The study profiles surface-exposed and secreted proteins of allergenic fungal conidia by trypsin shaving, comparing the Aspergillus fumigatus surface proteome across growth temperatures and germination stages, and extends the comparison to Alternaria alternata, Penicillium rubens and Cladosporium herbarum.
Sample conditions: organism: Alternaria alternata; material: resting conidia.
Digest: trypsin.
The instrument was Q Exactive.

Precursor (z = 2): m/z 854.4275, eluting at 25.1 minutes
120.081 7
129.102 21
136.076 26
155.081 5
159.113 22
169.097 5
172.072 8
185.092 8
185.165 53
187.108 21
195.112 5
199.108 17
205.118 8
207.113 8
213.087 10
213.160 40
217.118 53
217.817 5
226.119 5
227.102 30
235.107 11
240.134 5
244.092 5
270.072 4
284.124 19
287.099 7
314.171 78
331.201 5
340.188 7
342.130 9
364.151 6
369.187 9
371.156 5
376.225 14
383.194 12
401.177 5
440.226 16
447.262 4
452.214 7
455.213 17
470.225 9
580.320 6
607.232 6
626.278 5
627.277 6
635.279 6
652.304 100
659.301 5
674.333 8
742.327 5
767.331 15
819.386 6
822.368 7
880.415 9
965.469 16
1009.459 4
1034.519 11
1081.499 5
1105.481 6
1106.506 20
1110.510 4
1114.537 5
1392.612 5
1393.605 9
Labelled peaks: 205.118 -> y_2, 674.333 -> y_7, 213.160 -> b_2, 376.225 -> b_3, 447.262 -> b_4, 819.386 -> b_7, 1034.519 -> b_9, 187.108 -> y_2-H2O, 1114.537 -> b_10-NH3, 185.165 -> a_2, 284.124 -> int(PGE), 364.151 -> int(YAE), 371.156 -> int(SPGE), 383.194 -> int(PGEV), 470.225 -> int(PGEVS), 136.076 -> immonium Y
Assignment: VIYAENEKSPGEVSVS
Match probability: 75%
Lower-ranked matches: none in contention
Precursor neutral mass: 1706.840 Da